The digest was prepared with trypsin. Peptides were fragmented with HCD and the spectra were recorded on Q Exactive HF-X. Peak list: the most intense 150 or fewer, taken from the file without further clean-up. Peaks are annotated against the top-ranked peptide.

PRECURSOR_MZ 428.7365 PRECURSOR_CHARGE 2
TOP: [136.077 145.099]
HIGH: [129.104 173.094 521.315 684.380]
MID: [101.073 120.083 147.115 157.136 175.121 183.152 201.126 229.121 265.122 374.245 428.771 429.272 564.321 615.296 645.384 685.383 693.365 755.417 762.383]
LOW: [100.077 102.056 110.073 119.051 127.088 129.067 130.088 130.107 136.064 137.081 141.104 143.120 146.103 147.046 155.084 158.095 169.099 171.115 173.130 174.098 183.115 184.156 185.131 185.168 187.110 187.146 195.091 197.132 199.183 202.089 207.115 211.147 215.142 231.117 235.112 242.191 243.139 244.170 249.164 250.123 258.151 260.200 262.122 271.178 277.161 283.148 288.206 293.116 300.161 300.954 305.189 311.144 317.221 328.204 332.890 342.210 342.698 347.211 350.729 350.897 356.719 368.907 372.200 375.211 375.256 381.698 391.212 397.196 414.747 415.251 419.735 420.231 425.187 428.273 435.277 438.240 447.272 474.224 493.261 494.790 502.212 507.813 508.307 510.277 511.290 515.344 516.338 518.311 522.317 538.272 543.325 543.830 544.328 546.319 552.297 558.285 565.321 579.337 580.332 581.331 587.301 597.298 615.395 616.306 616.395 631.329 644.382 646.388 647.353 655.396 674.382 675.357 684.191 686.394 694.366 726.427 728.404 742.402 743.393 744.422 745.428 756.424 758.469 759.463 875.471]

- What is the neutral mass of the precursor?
  (m/z − 1.00728) × 2 = 855.458 Da.

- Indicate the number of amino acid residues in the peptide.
  Residue count: 8.

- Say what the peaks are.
  147.115 y1, 260.200 y2, 317.221 y3, 374.245 y4, 521.315 y5, 684.380 y6, 755.417 y7, 173.094 b2, 129.104 y1-H2O, 130.088 y1-NH3, 242.191 y2-H2O, 155.084 b2-H2O, 145.099 a2, 419.735 p-H2O 2+, 143.120 internal-GI-CO, 171.115 internal-GI, 207.115 internal-AY-CO, 235.112 internal-AY, 262.122 internal-FGG, 283.148 internal-YF-CO, 311.144 internal-YF, 425.187 internal-YFGG, 120.083 imm F, 136.077 imm Y, 130.107 y1-H2O 13C, 137.081 imm Y 13C, 146.103 a2 13C, 174.098 b2 13C, 522.317 y5 13C, 685.383 y6 13C, 756.424 y7 13C

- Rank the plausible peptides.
  TAYFGGIK - almost certain